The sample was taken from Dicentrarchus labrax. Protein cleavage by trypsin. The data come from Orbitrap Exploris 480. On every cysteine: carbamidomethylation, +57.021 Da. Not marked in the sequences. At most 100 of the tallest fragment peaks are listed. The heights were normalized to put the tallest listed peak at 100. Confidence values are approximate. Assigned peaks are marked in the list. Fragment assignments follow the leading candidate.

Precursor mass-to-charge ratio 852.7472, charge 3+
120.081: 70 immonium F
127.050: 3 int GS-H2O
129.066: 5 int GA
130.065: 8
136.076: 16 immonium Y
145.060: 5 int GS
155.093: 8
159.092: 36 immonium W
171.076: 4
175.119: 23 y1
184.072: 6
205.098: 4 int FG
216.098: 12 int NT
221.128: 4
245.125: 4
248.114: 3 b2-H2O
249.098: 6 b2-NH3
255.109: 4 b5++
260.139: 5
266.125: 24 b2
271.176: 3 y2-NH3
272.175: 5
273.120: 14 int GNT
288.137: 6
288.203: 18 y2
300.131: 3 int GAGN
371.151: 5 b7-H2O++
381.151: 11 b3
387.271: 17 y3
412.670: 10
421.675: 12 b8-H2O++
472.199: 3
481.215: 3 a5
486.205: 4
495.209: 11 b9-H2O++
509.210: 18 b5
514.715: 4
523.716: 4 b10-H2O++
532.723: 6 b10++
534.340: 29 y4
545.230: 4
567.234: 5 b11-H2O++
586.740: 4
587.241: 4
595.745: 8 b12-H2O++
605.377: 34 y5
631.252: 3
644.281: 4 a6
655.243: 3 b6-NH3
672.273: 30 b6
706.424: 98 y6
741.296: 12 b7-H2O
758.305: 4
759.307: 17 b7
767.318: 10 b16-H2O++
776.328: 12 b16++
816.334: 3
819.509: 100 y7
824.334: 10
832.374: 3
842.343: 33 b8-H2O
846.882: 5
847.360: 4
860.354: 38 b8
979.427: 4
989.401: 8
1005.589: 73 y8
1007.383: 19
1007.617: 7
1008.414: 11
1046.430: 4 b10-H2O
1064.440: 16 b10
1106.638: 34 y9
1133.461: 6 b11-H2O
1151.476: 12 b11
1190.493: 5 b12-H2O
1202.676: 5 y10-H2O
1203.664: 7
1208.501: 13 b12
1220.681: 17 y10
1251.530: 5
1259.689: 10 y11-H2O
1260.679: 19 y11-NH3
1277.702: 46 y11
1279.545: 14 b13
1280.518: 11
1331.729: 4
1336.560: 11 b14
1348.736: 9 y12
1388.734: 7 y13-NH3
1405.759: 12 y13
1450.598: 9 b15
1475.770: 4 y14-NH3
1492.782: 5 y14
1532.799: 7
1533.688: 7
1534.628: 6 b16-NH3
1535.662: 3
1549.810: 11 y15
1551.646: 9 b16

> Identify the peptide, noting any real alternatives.
  HQN[Deamidated]GAYSTFGSGAGNTWLTAFVLR | 98%